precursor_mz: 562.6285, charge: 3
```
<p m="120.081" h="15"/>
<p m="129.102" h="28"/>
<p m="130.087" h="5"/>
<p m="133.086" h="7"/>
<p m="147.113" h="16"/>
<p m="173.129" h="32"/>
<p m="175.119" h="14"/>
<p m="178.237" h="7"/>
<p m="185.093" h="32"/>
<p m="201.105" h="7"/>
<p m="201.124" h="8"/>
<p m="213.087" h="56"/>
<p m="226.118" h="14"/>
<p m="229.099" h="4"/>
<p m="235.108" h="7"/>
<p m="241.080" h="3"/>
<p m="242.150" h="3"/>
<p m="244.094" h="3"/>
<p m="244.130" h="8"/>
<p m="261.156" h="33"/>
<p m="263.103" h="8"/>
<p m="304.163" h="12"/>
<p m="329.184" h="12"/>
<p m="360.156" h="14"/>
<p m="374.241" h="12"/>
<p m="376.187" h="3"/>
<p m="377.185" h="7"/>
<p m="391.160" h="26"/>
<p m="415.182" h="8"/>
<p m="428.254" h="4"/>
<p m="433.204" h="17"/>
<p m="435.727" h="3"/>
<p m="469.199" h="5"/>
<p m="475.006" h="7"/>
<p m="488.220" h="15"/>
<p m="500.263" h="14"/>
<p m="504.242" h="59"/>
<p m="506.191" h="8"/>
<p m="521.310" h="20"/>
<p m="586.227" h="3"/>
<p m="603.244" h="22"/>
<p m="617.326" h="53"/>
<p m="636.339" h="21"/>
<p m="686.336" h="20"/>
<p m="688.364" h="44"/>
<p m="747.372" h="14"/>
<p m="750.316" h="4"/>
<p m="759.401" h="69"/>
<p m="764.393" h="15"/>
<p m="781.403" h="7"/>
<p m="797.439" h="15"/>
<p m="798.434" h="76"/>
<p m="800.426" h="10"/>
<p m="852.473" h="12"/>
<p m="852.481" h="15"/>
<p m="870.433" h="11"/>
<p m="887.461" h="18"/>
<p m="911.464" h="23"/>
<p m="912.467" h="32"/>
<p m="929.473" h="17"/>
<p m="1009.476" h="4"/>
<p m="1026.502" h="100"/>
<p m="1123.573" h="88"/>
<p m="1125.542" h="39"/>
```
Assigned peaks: 175.12 = y1, 304.16 = y2, 433.20 = y3, 504.24 = y4, 617.33 = y5, 688.36 = y6, 759.40 = y7, 887.46 = y8, 201.12 = b2, 329.18 = b3, 428.25 = b4, 686.34 = b6, 870.43 = y8-NH3, 781.40 = b7-H2O, 173.13 = a2
Leading candidate: SLQVEELQAALAEER
Confidence: 0.99
PTMs: none
Elemental formula: C71H120N20O27
Monoisotopic mass: 1684.8632 Da
Share of listed intensity explained: 29%
Bonds covered: 12 of 14
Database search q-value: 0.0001
Measured neutral mass: 1684.864 Da
Residues whose order the peaks leave open: S1-L2

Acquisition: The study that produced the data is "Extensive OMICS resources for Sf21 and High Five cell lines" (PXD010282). Species in the dataset: Spodoptera frugiperda and Trichoplusia ni. Experimental condition: strain: High Five; material: cells; extract: tryptic peptides, high pH reversed-phase prefractionated; method: MaxQuant Andromeda peak list, HCD FTMS. The sample was digested using trypsin. Charge deconvolution was applied to those fragments whose charge was readable.